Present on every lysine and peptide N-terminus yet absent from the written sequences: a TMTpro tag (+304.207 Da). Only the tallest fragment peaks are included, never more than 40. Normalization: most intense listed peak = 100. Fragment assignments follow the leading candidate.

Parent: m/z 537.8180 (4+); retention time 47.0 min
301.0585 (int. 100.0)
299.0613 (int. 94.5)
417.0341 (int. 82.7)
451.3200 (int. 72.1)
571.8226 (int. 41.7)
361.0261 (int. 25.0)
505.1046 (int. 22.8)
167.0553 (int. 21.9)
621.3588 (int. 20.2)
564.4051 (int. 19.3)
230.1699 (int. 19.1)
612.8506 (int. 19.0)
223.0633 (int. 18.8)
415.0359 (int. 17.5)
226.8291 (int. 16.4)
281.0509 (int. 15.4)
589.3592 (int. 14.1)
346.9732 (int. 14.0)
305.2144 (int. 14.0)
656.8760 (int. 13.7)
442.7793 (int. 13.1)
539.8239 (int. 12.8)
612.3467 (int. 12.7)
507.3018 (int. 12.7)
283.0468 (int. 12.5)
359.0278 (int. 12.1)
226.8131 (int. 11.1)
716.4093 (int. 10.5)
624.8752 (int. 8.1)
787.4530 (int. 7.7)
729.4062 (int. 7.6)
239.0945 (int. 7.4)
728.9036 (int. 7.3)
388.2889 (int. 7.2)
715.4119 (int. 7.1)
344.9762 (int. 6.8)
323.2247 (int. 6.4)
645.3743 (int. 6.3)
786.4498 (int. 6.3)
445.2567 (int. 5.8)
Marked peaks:
* 451.3200 = y1
* 564.4051 = y2
* 442.7793 = b2(2+)
* 507.3018 = b3(2+)
* 571.8226 = b4(2+)
* 621.3588 = b5(2+)
* 656.8760 = b6(2+)
* 728.9036 = b8(2+)
* 612.3467 = b5-H2O(2+)
* 305.2144 = intact tag
* 612.8506 = b5-H2O(2+) 13C
* 729.4062 = b8(2+) 13C
First choice: M(+15.99)KEEVASGQIK, 99%
Mods: oxidation on M1
Calculated monoisotopic mass: 2147.2442 Da
Precursor error: -0.6 ppm
Cleavages seen: 8 of 10
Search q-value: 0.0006
Neutral mass: 2147.243 Da
Residues whose order the peaks leave open: M1-K2, S7-G8

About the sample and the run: Digestion was done with trypsin. Instrument | Orbitrap Fusion Lumos.